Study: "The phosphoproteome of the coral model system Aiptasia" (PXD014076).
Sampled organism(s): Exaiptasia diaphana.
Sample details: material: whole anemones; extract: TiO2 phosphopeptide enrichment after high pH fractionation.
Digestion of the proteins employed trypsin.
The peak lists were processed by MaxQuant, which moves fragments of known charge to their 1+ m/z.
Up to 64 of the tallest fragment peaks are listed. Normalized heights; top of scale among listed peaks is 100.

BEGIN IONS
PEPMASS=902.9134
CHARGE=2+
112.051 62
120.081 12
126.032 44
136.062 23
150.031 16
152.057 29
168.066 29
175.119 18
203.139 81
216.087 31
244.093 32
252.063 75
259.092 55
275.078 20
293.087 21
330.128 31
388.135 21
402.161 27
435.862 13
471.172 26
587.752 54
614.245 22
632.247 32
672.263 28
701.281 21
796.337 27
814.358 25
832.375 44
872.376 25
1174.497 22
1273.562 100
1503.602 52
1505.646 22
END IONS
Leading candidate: DQGTTESINNNVDDVIA
Confidence in the match: high, 99%
Mass error: -0.0 ppm
Share of listed intensity explained: 43%
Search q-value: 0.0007
Protein: START domain-containing protein (A0A913Y927)
Protein positions: 262-278
Protein's organism: Exaiptasia diaphana
Precursor neutral mass: 1803.812 Da
Stretches of unproven order: D1-Q2, G3-T4, T5-E6, S7-I8, I16-A17
Identified fragments: y2 (203.139) | b2 (244.093) | int(VDD) (330.128) | b4 (402.161) | b6-18 (614.245) | b6 (632.247) | b7-18 (701.281) | b8-18 (814.358) | b8 (832.375) | b11 (1174.497) | b12 (1273.562) | b14 (1503.602)